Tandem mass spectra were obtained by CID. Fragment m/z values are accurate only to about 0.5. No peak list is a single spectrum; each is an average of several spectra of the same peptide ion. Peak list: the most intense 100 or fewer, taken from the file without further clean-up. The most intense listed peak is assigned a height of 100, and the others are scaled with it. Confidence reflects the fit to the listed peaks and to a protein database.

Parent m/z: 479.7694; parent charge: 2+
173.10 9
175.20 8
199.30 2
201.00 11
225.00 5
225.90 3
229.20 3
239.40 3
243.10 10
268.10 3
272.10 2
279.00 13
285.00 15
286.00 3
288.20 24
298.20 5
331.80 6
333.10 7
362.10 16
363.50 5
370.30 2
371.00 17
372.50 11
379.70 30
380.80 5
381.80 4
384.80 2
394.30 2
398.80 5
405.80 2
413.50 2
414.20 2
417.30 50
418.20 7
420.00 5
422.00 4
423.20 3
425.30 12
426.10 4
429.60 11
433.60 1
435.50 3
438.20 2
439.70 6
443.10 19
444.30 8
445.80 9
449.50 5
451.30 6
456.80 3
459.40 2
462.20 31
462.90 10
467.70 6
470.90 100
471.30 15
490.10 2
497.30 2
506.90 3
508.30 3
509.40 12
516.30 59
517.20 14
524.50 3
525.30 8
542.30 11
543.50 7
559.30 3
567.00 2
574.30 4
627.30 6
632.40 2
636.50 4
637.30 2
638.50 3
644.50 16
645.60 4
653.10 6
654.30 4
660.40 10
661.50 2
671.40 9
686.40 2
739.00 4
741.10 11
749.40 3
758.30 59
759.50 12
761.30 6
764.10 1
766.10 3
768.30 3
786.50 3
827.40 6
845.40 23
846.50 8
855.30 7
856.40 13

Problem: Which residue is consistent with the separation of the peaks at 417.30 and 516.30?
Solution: A gap of 99.00 fits valine (V), residue mass 99.07.

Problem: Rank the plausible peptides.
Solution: LSNQVELR
Reliability: 99%

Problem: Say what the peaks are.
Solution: 173.10 -> a2, 175.20 -> y1, 201.00 -> b2, 288.20 -> y2, 298.20 -> b3-NH3, 379.70 -> y6^2, 417.30 -> y3, 418.20 -> y3 13C, 425.30 -> b4-H2O, 443.10 -> b4, 444.30 -> b4 13C, 470.90 -> precursor-H2O^2, 516.30 -> y4, 517.20 -> y4 13C, 525.30 -> b5-NH3, 542.30 -> b5, 627.30 -> y5-NH3, 644.50 -> y5, 645.60 -> y5 13C, 671.40 -> b6, 758.30 -> y6, 827.40 -> y7-H2O, 845.40 -> y7, 846.50 -> y7 13C

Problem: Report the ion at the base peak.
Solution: m/z 470.90 corresponds to precursor-H2O^2, i.e. the whole peptide after loss of water.

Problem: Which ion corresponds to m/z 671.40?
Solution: m/z 671.40: b6, the first 6 residues (LSNQVE), charge 1+.